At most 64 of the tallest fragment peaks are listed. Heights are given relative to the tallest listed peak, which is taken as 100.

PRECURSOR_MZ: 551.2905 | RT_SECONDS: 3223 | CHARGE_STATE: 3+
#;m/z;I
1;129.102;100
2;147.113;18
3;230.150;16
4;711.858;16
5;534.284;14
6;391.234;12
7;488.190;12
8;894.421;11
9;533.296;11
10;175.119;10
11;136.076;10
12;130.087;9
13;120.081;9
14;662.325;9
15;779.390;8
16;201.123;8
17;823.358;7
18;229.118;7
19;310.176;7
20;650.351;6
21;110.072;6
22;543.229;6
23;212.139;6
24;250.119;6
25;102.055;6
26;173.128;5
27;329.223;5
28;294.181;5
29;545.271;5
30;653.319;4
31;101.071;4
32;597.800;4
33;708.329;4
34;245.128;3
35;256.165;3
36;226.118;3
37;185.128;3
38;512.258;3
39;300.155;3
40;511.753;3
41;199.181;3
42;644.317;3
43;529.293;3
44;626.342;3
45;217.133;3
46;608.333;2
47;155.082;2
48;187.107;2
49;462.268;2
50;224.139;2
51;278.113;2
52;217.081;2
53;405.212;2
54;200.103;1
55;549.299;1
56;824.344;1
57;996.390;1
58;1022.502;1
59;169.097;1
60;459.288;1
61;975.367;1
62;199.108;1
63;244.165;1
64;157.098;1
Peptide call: TKVEATKN[+0.9840]ETSAPFK
How sure: confident, 99%
Mods: deamidation on N8
Formula: C72H118N18O26
Calculated mass: 1650.8465 Da
Precursor mass error: +1.9 ppm
Intensity explained: 60%
Cleavages seen: 13 of 14
Protein: Bifunctional glutamate/proline--tRNA ligase (EPRS1, P07814)
Order not fixed by the main ion series: T1-K2
Ion assignments:
- y(1)-H2O, 129.102
- y(1), 147.113
- b(2), 230.150
- y(13) 2+, 711.858
- y(3), 391.234
- y(8), 894.421
- y(1)-NH3, 130.087
- Imm-F, 120.081
- y(12) 2+, 662.325
- y(7), 779.390
- y(6), 650.351
- b(2)-H2O, 212.139
- Imm-E, 102.055
- b(3), 329.223
- y(2), 294.181
- y(12)-H2O 2+, 653.319
- y(11) 2+, 597.800
- y(9) 2+ iso1, 512.258
- internal VEA, 300.155
- y(9) 2+, 511.753
- b(5), 529.293
- y(4), 462.268
- y(5), 549.299
- y(9), 1022.502

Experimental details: Species: Homo sapiens. Conditions of this sample: strain: primary erythroid progenitor (CFU-E) cells; material: whole cell lysate; clinical group: healthy donor; treatment: unstimulated, growth factor deprived; method: label-free LC-MS/MS, Q Exactive. Proteolytic enzyme: trypsin. MS2 fragmentation method: HCD.